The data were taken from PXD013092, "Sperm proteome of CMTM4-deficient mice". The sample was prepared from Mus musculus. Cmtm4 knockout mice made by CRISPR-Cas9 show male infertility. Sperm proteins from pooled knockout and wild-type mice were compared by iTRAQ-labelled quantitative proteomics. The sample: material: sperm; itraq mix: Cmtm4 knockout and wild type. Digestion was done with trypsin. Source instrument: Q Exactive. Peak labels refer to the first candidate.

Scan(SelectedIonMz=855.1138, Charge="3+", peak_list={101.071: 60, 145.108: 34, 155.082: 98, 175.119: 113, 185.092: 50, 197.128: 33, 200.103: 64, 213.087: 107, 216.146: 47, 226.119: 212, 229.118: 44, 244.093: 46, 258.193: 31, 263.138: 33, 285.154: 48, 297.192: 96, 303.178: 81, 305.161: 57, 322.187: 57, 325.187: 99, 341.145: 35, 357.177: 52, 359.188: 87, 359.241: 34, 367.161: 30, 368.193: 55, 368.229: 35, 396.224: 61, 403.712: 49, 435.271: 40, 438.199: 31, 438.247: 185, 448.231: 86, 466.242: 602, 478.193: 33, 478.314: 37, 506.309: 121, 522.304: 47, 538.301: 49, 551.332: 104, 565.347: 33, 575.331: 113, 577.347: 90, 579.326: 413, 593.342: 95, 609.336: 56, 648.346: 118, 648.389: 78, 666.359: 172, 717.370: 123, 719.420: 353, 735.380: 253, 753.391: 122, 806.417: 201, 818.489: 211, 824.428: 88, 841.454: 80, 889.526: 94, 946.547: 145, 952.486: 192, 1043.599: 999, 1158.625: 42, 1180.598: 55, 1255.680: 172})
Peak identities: y1 +R = 175.119, y2 +F = 322.187, y3 +I = 435.271, y4 +A = 506.309, y5 +A = 577.347, y6 +A = 648.389, y7 +A = 719.420, y8 +V = 818.489, y9 +A = 889.526, y10 +G = 946.547, y11 +P = 1043.599, y11++ = 522.304, y12 +D = 1158.625, y13 +P = 1255.680, b1 +(itraq4)-A = 216.146, b2 +S = 303.178, b3 +Y = 466.242, b4 +I = 579.326, b5 +S = 666.359, b6 +S = 753.391, b7 +A = 824.428, b8 +Q = 952.486, b10 +LD = 1180.598, y2-NH3 = 305.161, b3-H2O = 448.231, b5-H2O = 648.346, b6-H2O = 735.380, a3 = 438.247, a4 = 551.332, int PG = 155.082, int PD-CO = 185.092, int AQ = 200.103, int PD = 213.087, int QP = 226.119, int LD = 229.118, int DQ = 244.093, int AAAA = 285.154, int PGAV = 325.187, int DQP = 341.145, int QLD = 357.177, int PDPG = 367.161, int PGAVA = 396.224, int QPDP = 438.199, Imm-Q = 101.071, cleaved tag = 145.108
Top candidate: (itraq4)-ASYISSAQLDQPDPGAVAAAAIFR
Posterior probability: 99%
Chemical formula: C111[13C]3H179N30[15N]O36; Explained intensity: 83%; Backbone bonds with an ion: 22 of 23; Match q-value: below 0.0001; Organism: Mus musculus; Neutral mass: 2562.320 Da